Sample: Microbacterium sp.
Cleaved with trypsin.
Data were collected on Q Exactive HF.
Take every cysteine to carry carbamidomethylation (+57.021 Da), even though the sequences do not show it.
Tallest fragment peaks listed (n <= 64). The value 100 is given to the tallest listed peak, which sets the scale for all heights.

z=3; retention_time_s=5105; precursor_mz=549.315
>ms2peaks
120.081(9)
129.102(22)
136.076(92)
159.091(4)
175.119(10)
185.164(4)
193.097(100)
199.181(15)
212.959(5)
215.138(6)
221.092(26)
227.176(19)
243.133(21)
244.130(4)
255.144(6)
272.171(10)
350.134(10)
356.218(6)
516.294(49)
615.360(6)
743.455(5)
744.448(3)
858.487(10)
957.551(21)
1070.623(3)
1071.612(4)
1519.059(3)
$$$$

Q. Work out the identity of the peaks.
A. 120.081 imm(F); 136.076 imm(Y); 175.119 y1; 193.097 a2; 199.181 LL-CO internal; 215.138 EL-CO internal; 221.092 b2; 227.176 LL internal; 243.133 EL internal; 244.130 DK internal; 255.144 y2-NH3; 272.171 y2; 350.134 b3; 356.218 ELL internal; 516.294 y4; 615.360 y5; 743.455 y6; 858.487 y7; 957.551 y8; 1070.623 y9

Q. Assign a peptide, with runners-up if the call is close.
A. GYELLIVDKVPFPR (confident)